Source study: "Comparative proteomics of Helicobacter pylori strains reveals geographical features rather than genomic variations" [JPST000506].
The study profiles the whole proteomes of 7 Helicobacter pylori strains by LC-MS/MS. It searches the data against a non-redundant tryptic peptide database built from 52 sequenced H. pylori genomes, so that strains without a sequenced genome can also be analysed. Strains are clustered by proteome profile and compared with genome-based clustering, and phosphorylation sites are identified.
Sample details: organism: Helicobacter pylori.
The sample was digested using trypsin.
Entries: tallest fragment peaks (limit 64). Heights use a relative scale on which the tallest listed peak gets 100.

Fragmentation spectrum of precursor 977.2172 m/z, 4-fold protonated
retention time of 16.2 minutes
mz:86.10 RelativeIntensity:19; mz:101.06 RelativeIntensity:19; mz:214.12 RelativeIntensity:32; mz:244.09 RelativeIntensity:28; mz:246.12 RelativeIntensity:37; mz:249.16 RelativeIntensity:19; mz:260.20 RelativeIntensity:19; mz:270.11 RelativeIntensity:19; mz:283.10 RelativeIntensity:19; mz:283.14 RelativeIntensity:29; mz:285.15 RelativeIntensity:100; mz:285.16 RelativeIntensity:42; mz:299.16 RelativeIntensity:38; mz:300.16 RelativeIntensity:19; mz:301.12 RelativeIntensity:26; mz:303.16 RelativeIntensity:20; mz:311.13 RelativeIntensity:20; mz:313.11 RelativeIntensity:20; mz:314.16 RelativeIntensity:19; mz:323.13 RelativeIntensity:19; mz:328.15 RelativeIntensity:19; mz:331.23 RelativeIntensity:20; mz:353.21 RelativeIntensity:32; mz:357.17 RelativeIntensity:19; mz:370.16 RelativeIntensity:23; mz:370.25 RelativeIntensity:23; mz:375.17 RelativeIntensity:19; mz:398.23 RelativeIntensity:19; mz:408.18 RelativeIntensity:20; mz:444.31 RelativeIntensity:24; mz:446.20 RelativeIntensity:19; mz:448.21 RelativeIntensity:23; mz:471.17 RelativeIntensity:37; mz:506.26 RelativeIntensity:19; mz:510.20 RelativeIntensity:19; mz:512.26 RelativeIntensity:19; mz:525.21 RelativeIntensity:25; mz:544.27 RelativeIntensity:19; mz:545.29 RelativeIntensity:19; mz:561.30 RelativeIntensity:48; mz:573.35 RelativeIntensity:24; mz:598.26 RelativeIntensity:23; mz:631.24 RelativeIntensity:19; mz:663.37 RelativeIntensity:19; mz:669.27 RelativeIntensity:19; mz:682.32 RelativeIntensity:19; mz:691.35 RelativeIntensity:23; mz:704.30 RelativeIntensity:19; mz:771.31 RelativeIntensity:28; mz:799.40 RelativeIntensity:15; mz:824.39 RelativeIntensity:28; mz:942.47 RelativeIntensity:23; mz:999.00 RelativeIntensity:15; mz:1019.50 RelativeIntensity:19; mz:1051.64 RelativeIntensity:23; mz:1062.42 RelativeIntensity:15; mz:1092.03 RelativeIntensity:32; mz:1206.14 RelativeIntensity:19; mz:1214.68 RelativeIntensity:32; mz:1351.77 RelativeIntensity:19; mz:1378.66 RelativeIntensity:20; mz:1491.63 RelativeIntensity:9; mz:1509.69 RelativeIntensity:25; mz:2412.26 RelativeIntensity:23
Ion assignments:
mz,ion
260.20,y2+
444.31,y4+
573.35,y5+
1214.68,y10+
999.00,y16++
1092.03,y18++
214.12,b2+
561.30,b5+
691.35,b6-NH3+
Hits: {"VNALYFC[+57.0215]LGNGGTQDLGENLEC[+57.0215]EHYEHIVELALK": "60%"}